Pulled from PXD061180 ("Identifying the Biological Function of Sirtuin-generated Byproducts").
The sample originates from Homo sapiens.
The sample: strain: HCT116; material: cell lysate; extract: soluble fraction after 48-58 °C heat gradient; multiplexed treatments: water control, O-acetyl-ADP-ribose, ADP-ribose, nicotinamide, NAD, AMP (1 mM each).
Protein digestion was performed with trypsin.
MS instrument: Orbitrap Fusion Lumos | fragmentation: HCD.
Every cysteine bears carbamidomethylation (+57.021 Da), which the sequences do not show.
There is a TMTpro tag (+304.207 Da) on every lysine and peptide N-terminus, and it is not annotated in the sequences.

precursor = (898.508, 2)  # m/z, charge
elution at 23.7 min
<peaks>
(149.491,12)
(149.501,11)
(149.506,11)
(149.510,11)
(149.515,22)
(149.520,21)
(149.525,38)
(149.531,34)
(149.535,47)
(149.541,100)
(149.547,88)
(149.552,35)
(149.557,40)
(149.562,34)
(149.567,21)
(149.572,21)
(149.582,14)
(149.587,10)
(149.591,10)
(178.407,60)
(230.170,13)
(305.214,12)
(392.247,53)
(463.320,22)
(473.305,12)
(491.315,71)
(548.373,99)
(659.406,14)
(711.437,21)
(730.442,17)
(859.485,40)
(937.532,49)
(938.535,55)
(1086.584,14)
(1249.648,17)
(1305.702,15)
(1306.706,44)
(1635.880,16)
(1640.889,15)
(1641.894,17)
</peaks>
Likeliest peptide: SVPAAEPEYPK
Confidence: firm
Modified residues: only the fixed ones | Molecular formula: C70[13C]14H132N14[15N]4O24 | Monoisotopic mass: 1795.0013 Da | Intensity explained: 38% | Backbone bonds with an ion: 7 of 10 | Protein's organism: Homo sapiens | Order not fixed by the main ion series: P3-A4, P7-E8, P10-K11
Fragment matches: 305.214 cleaved tag, 392.247 b1, 463.320 a2, 473.305 b2-18, 491.315 b2, 548.373 y2, 659.406 b4, 711.437 y3, 730.442 b5, 859.485 b6, 937.532 y5, 938.535 b7-18, 1305.702 y9